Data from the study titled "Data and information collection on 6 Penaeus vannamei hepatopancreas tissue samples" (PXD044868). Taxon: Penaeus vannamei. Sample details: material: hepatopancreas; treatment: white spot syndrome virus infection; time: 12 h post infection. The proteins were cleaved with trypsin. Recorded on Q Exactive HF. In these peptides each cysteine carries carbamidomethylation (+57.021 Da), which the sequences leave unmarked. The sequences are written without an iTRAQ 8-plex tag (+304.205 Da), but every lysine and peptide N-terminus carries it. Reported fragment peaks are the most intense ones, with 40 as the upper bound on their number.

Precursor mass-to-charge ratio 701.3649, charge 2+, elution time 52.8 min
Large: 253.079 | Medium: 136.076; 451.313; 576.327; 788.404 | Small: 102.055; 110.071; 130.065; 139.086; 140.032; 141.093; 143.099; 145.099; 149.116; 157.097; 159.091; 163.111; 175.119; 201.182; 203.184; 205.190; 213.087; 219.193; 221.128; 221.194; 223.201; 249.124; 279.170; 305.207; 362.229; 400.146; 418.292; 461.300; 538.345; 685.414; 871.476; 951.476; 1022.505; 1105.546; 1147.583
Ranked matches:
* GVDPDYATFL, 99%
Molecular formula: C58[13C]7H96N13[15N]O20
Mass error: +1.6 ppm
Explained intensity: 27%
Cleavages seen: 7 of 9
From protein: Putative monocarboxylate transporter 3 isoform X2 (C7M84_007332, A0A423TCF5)
Species: Penaeus vannamei
Cleavage: one end was not made by the enzyme
Stretches of unproven order: P4-D5, F9-L10
Explained peaks: 136.076: imm. Y, 279.170: y2, 362.229: b1, 461.300: b2, 576.327: b3, 788.404: b5, 951.476: b6, 1022.505: b7, 1105.546: b8-H2O